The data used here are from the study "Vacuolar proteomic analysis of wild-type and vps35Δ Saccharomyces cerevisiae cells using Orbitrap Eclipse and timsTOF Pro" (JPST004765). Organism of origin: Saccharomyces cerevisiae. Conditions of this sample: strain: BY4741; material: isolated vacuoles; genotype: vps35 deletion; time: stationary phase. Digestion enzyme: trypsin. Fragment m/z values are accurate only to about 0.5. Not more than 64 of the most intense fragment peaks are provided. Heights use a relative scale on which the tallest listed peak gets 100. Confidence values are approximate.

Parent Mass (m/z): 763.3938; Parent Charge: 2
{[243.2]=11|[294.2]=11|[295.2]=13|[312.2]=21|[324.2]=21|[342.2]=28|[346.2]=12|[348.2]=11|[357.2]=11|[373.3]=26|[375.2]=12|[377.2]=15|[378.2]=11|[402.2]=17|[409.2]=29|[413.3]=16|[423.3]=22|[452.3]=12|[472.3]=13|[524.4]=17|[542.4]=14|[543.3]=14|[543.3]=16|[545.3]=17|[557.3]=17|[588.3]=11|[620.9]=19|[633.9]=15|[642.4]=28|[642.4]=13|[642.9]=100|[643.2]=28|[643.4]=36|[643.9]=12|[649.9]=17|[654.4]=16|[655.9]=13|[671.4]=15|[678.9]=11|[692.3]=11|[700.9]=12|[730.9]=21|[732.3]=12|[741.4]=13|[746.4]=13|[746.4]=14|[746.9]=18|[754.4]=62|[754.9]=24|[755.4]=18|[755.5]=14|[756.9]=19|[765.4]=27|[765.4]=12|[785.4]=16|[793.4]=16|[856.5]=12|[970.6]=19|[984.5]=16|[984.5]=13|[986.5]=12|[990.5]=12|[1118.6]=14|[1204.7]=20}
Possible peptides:
1) EIVVTENK[Carbamidomethyl]FDFK	0.90
Calculated monoisotopic mass: 1524.7824 Da | Matched intensity: 33% | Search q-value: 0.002 | Protein: Vacuolar protein sorting/targeting protein VPS10 (PEP1, P32319) | Location: 728-739 | Species: Saccharomyces cerevisiae | Measured neutral mass: 1524.773 Da | Residues the ladder does not order: E1-I2, F11-K12
Identified fragments:
ion	m/z
y2	294.2
y3	409.2
y5	741.4
y7	984.5
y8^2	543.3
y10^2	642.4
b2	243.2
b3	342.2
b5	542.4
b6	671.4
b7	785.4
b8	970.6
b3-18	324.2
b4-18	423.3
b5-18	524.4
a4	413.3
a6	643.4
parent-18^2	754.4